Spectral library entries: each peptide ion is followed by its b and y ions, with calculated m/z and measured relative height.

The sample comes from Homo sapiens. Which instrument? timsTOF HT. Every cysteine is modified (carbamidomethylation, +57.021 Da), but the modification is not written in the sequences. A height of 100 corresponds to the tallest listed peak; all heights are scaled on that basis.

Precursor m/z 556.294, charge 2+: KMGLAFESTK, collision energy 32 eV
852.446 -> I=100 = y(8)
983.487 -> I=97 = y(9)
611.304 -> I=57 = y(5)
682.341 -> I=38 = y(6)
501.285 -> I=34 = b(5)
248.160 -> I=26 = y(2)
317.164 -> I=22 = b(3)
795.425 -> I=21 = y(7)
335.193 -> I=19 = y(3)
464.235 -> I=18 = y(4)
864.428 -> I=17 = b(8)
260.143 -> I=17 = b(2)
777.396 -> I=16 = b(7)
648.354 -> I=13 = b(6)
965.476 -> I=9 = b(9)
430.248 -> I=8 = b(4)

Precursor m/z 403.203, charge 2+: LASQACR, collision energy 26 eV
621.277 -> I=100 = y(5)
534.245 -> I=45 = y(4)
335.150 -> I=38 = y(2)
692.314 -> I=36 = y(6)
406.187 -> I=24 = y(3)

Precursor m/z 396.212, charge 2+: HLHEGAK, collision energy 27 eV
541.273 -> I=100 = y(5)
654.357 -> I=96 = y(6)
404.214 -> I=68 = y(4)
251.150 -> I=44 = b(2)
645.310 -> I=36 = b(6)
574.273 -> I=33 = b(5)
275.171 -> I=31 = y(3)
388.209 -> I=28 = b(3)
517.252 -> I=20 = b(4)
218.150 -> I=10 = y(2)

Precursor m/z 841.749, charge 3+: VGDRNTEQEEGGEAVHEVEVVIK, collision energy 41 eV
919.401 -> I=100 = b(17)²⁺
1033.457 -> I=51 = b(19)²⁺
686.445 -> I=48 = y(6)
952.546 -> I=39 = y(8)
1132.525 -> I=38 = b(21)²⁺
815.487 -> I=34 = y(7)
1158.502 -> I=22 = b(10)

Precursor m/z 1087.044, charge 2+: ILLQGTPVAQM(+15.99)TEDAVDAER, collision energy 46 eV
626.387 -> I=100 = b(6)
822.508 -> I=58 = b(8)
490.226 -> I=44 = y(4)
1547.701 -> I=39 = y(14)
1021.604 -> I=29 = b(10)
660.331 -> I=28 = y(6)
1280.542 -> I=27 = y(11)
375.199 -> I=25 = y(3)
1168.639 -> I=25 = b(11)
1351.579 -> I=24 = y(12)
1152.484 -> I=23 = y(10)
468.318 -> I=22 = b(4)
775.358 -> I=22 = y(7)
340.259 -> I=21 = b(3)
525.340 -> I=18 = b(5)
227.175 -> I=18 = b(2)
893.545 -> I=17 = b(9)
304.162 -> I=17 = y(2)
1005.448 -> I=15 = y(9)
904.401 -> I=15 = y(8)
723.440 -> I=15 = b(7)
589.294 -> I=12 = y(5)
1269.687 -> I=8 = b(12)
1683.862 -> I=7 = b(16)
1398.730 -> I=6 = b(13)
1584.794 -> I=5 = b(15)
1450.648 -> I=5 = y(13)
1513.757 -> I=4 = b(14)
1648.748 -> I=4 = y(15)

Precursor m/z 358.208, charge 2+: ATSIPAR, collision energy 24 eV
343.209 -> I=100 = y(3)
543.325 -> I=96 = y(5)
456.293 -> I=47 = y(4)
644.373 -> I=30 = y(6)
260.124 -> I=27 = b(3)

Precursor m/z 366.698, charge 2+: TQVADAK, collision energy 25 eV
503.282 -> I=100 = y(5)
404.214 -> I=96 = y(4)
631.341 -> I=64 = y(6)
230.114 -> I=54 = b(2)
329.182 -> I=47 = b(3)
333.177 -> I=38 = y(3)
400.219 -> I=37 = b(4)
218.150 -> I=35 = y(2)

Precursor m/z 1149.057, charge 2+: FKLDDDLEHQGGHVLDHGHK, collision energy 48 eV
847.420 -> I=100 = b(7)
478.252 -> I=86 = y(4)
734.336 -> I=81 = b(6)
593.279 -> I=70 = y(5)
504.282 -> I=49 = b(4)
706.363 -> I=46 = y(6)